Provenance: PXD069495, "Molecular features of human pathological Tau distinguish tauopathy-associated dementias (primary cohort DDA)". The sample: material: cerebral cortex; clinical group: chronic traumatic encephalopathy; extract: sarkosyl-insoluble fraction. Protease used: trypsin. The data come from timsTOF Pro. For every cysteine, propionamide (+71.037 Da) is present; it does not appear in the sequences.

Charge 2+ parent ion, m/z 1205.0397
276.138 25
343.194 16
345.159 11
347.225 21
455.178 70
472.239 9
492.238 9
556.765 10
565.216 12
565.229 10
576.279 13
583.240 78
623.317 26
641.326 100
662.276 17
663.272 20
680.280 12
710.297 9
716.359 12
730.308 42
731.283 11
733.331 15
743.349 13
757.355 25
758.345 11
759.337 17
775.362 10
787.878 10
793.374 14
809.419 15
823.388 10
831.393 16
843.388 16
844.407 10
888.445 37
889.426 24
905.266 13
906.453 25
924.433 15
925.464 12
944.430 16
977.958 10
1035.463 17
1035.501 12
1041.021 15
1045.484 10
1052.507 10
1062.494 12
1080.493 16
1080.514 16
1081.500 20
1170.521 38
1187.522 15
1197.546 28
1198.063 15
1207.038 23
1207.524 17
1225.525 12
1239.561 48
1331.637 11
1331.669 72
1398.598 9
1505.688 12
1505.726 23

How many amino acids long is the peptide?
It has 22 residues.

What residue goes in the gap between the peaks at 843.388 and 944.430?
Gap of 101.042 observed, consistent with residue mass 101.048 for threonine (T).

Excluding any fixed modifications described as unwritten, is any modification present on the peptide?
No reportable modification.

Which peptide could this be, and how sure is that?
TLQPSNPADSNNPETLFQFSDS
Certainty: very high, 99%
Next best: -

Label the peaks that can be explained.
{"455.18": "y4", "583.24": "y5", "730.31": "y6", "843.39": "y7", "944.43": "y8", "1170.52": "y10", "1398.60": "y12", "343.19": "b3", "641.33": "b6", "809.42": "b8", "924.43": "b9", "1239.56": "b12", "565.23": "y5-18", "623.32": "b6-18", "716.36": "int. PETLFQ"}

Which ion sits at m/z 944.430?
The peak at m/z 944.430 is assigned to y8, which represents the last 8 residues (TLFQFSDS), charge 1+.

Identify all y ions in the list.
y4, y5, y6, y7, y8, y10 and y12.

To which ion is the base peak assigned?
At m/z 641.326 the ion is b6, which denotes the first 6 residues (TLQPSN), charge 1+.

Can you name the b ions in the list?
b3, b6, b8, b9 and b12.